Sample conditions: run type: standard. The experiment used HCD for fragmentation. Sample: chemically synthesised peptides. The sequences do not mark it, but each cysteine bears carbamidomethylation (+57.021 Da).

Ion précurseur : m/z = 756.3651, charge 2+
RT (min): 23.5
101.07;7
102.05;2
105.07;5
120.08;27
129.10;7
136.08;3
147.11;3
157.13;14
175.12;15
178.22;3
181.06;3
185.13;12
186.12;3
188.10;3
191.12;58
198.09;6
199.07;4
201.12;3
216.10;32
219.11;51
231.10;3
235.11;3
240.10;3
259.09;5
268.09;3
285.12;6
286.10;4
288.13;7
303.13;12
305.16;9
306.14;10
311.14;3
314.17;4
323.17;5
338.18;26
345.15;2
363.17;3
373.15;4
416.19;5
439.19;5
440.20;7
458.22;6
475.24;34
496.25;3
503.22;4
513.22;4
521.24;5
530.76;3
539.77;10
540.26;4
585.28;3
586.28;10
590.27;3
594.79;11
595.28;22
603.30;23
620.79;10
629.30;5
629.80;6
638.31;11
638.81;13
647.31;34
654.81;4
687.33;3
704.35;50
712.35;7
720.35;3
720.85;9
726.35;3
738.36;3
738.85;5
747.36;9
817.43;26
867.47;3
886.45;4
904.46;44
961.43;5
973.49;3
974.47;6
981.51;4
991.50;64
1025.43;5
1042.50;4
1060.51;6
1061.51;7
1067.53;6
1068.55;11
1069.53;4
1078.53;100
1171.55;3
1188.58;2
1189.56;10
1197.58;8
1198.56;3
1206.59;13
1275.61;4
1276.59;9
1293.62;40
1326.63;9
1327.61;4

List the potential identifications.
AFSQSSSLTQHYR
Confidence: 0.99

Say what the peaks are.
1078.53 (y9) | 991.50 (y8) | 191.12 (a2) | 219.11 (b2) | 704.35 (y5) | 904.46 (y7) | 1293.62 (y11) | 475.24 (y3) | 647.31 (y11²⁺) | 216.10 (internal-SQ) | 120.08 (immonium F) | 817.43 (y6) | 338.18 (y2) | 603.30 (y4) | 595.28 (y10-NH3²⁺) | 175.12 (y1) | 1206.59 (y10) | 638.81 (y11-H2O²⁺ isotope) | 303.13 (internal-SQS) | 638.31 (y11-H2O²⁺) | 594.79 (y10-H2O²⁺) | 586.28 (y4-NH3) | 1189.56 (y10-NH3) | 306.14 (b3) | 539.77 (y9²⁺) | 747.36 (p-H2O²⁺) | 1276.59 (y11-NH3) | 720.85 (y12²⁺) | 1061.51 (y9-H2O isotope) | 288.13 (b3-H2O) | 101.07 (immonium Q) | 1060.51 (y9-H2O) | 458.22 (y3-NH3) | 285.12 (internal-SQS-H2O) | 974.47 (y8-NH3) | 198.09 (internal-SQ-H2O) | 521.24 (b5) | 416.19 (b4-H2O) | 886.45 (y7-H2O) | 1275.61 (y11-H2O) | 503.22 (b5-H2O) | 136.08 (immonium Y) | 235.11 (internal-FS) | 496.25 (y8²⁺) | 973.49 (y8-H2O) | 363.17 (internal-FSQ) | 530.76 (y9-H2O²⁺) | 188.10 (internal-SQ-CO) | 201.12 (internal-SL) | 345.15 (internal-FSQ-H2O) | 1188.58 (y10-H2O)

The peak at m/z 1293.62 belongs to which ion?
m/z 1293.62 corresponds to y11, i.e. the last 11 residues (SQSSSLTQHYR), charge 1+.

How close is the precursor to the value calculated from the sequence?
Error -0.5 ppm vs. calculated m/z 756.3655.

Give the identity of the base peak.
That's y9 at m/z 1078.53, in other words the last 9 residues (SSSLTQHYR), charge 1+.